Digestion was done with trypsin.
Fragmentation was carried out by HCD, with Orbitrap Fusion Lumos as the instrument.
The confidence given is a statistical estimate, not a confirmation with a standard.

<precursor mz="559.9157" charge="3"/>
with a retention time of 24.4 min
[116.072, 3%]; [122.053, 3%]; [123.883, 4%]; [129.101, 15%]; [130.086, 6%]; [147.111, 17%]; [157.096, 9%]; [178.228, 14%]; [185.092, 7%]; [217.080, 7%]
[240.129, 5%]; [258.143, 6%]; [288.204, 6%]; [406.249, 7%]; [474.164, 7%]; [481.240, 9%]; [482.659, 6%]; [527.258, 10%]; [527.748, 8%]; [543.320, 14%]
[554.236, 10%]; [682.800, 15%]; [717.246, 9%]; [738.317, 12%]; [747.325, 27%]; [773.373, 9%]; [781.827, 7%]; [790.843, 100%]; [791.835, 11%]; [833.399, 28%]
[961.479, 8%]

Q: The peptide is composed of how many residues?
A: 14 amino acid residues.

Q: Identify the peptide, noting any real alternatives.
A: PSEC(cam)QDKGEEELEK
Assignment confidence: very strong, 99%

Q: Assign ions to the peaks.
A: 147.111 = y(1), 833.399 = y(7), 961.479 = y(8), 481.240 = y(8)++, 682.800 = y(11)++, 747.325 = y(12)++, 790.843 = y(13)++, 185.092 = b(2), 474.164 = b(4), 717.246 = b(6), 129.101 = y(1)-H2O, 130.086 = y(1)-NH3, 258.143 = y(2)-H2O, 738.317 = y(12)-H2O++, 781.827 = y(13)-H2O++, 157.096 = a(2), 554.236 = parent-NH3+++, 217.080 = SE internal